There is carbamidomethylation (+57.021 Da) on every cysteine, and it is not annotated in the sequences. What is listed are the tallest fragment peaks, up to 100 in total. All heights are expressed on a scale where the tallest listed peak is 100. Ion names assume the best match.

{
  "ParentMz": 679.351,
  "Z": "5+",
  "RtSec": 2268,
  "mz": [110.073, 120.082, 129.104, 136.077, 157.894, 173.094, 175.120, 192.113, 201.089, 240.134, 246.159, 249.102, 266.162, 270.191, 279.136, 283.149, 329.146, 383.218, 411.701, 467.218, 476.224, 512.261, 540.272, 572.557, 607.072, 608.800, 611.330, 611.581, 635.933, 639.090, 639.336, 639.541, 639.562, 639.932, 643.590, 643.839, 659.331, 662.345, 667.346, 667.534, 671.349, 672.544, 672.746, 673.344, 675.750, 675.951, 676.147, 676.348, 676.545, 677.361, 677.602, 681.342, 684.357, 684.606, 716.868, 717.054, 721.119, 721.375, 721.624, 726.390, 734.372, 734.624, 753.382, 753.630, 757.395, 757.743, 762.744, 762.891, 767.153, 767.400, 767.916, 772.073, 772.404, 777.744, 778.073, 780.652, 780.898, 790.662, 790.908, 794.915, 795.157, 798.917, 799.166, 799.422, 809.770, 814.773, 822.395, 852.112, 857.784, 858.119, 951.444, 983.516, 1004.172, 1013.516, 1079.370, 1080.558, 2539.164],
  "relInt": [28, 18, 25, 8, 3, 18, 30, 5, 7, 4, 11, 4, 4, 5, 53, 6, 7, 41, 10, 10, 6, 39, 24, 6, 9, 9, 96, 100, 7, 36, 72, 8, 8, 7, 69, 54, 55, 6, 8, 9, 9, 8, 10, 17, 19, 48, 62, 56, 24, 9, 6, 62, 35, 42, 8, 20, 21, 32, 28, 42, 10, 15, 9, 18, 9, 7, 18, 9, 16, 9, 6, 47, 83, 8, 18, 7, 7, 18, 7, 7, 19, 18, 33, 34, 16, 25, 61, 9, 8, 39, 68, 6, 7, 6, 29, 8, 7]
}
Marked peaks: y1 +R (175.120); y2 +A (246.159); y3 +H (383.218); y3++ (192.113); y4 +Q[+0.9840] (512.261); y5 +F (659.331); y6 +Y (822.395); y6++ (411.701); y7 +E (951.444); y7++ (476.224); y8++ +K (540.272); y9++ +H (608.800); y25^5 (639.336); b2 +AE (201.089); b3 +Q (329.146); b7 (726.390); b19+++ (772.073); b20+++ +K (814.773); b21+++ +E (857.784); b24+++ +YFQ[+0.9840] (1004.172); y7-H2O++ (467.218); b18-NH3++ (1080.558); a2 (173.094); prec-H2O^5 (675.750); prec-NH3^5 (675.951); Imm-H (110.073); Imm-F (120.082); Imm-Y (136.077); y25^5 isotope (639.541); prec-NH3^5 isotope (676.147); prec-NH3^5 2nd isotope (676.348); prec-NH3^5 3rd isotope (676.545); b19+++ isotope (772.404)
Potential peptides:
1. AEQIAGRMLRFSVFYRNHHKEYFQ[+0.9840]HAR (0.90)
PTMs: deamidation on Q24 | Elemental formula: C153H226N48O39S | Monoisotopic mass: 3391.6898 Da | Explained intensity: 44% | Bond coverage: 12 of 26 | Source protein: Phytanoyl-CoA hydroxylase-interacting protein (PHYHIP, Q92561)

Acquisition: The sample originates from Homo sapiens. Enzymatic digestion was performed using trypsin. Which fragmentation method? HCD.